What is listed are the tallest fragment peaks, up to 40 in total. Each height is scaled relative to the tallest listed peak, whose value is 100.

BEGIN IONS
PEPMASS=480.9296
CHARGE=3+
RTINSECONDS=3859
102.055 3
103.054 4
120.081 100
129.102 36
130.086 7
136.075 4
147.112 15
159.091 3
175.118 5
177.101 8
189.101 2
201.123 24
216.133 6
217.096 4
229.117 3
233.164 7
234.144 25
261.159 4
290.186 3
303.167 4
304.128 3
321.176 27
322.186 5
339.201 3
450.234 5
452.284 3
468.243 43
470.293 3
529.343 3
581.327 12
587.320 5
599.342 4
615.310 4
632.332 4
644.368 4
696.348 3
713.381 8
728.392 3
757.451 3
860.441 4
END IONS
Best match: DLKLENFLFSSK 99%
Mods: none; Elemental formula: C67H105N15O20; Monoisotopic mass: 1439.7660 Da; Precursor mass error: +0.7 ppm; Share of listed intensity explained: 85%; Cleavages seen: 9 of 11; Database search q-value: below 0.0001; Species: Phaeodactylum tricornutum; Neutral mass: 1439.767 Da
Fragment ions: imm(F) at 120.081, y4 at 468.243, y1-H2O at 129.102, y3 at 321.176, y2 at 234.144, a2 at 201.123, y1 at 147.112, y5 at 581.327, b6 at 713.381, int(FL-CO) at 233.164, y1-NH3 at 130.086, y2-H2O at 216.133, y4-H2O at 450.234, b5 at 599.342, b7 at 860.441, y3-H2O at 303.167, int(FL) at 261.159, b2 at 229.117, b4-H2O at 452.284, b6-NH3 at 696.348, imm(E) at 102.055, y6 at 728.392, b3-H2O at 339.201, b4 at 470.293

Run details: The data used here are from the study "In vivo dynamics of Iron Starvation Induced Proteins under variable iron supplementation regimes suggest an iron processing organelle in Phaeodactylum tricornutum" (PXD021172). The sample material stems from Phaeodactylum tricornutum. The sample: material: cells. Protease for the digest: trypsin. What were the spectra measured on? Q Exactive Plus.